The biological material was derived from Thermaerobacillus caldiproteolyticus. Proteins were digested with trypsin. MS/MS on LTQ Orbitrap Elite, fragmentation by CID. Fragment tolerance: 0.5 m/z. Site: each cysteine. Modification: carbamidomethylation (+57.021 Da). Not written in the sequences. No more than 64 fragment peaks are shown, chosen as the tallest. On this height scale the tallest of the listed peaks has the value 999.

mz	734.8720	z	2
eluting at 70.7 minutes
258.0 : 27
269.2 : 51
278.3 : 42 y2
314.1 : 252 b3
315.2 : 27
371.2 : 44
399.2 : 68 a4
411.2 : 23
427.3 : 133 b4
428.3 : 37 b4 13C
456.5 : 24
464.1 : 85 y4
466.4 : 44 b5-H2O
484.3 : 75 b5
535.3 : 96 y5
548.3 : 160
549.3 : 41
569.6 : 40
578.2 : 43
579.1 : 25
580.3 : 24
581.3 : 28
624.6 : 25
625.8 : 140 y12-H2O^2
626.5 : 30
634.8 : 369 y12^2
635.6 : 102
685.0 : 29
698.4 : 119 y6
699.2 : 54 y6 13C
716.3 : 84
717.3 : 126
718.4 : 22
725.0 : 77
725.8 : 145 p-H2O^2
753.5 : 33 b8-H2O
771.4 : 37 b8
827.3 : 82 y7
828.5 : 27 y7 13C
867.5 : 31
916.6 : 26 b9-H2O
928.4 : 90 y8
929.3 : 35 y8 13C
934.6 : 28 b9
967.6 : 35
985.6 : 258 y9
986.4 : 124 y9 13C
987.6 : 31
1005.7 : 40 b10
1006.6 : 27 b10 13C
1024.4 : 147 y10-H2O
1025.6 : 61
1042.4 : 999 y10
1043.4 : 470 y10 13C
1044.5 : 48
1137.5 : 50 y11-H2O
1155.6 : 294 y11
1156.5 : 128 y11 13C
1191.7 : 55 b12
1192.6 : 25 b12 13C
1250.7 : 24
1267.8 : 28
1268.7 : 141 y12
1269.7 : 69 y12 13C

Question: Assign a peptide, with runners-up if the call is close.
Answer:
1) TVLIGGTEYAGEMK, 0.99

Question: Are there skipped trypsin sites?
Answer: There are none.

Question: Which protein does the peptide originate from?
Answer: Phosphoenolpyruvate carboxykinase (ATP) (pckA, A0A7V9Z4I8), residues 184 to 197.

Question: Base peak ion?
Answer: m/z 1042.4 = y10; the last 10 residues (GGTEYAGEMK), charge 1+.